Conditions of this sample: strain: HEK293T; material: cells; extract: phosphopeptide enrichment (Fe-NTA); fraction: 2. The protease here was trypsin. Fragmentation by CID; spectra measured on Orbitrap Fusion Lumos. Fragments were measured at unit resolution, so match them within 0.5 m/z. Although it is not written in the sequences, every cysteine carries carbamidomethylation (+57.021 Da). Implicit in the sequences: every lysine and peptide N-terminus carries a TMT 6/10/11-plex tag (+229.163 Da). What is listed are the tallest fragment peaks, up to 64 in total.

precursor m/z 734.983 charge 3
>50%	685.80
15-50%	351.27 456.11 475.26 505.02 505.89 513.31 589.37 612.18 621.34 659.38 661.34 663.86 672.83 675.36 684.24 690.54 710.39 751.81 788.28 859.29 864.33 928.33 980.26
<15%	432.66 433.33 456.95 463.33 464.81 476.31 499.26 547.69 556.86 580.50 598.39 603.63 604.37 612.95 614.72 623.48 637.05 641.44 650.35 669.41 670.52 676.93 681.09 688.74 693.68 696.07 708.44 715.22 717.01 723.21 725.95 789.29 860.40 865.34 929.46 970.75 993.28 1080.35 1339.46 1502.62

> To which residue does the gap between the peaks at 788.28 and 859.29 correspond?
The residue mass of alanine (A) is 71.04, which matches the gap of 71.01.

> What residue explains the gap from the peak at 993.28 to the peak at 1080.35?
Observed 87.07, residue mass 87.03, matched to serine (S).

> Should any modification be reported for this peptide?
Modified: yes (phosphorylation on S7).

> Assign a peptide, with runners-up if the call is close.
DSENLAS[Phospho]PSEYPENGER 99%

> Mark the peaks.
475.26 is y4 | 604.37 is y5 +E | 351.27 is y6^2+ +P | 864.33 is y7 +Y | 432.66 is y7^2+ | 993.28 is y8 +E | 1080.35 is y9 +S | 589.37 is y10^2+ +P | 672.83 is y11^2+ +S[Phospho] | 708.44 is y12^2+ +A | 675.36 is b4 | 788.28 is b5 +L | 859.29 is b6 +A | 1339.46 is b10 | 1502.62 is b11 +Y | 684.24 is y6-NH3 | 663.86 is y11-H2O^2+ | 659.38 is y12-H3PO4^2+ | 928.33 is b7-H3PO4 | 464.81 is b7-H3PO4^2+ | 513.31 is b8-H3PO4^2+ | 556.86 is b9-H3PO4^2+ | 621.34 is b10-H3PO4^2+ | 661.34 is b10-H2O^2+ | 751.81 is b11^2+ or b12-H3PO4^2+ | 476.31 is y4 M+1 | 789.29 is b5 M+1 | 860.40 is b6 M+1 | 865.34 is y7 M+1 | 929.46 is b7-H3PO4 M+1

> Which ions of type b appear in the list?
b4, b5, b6, b10 and b11.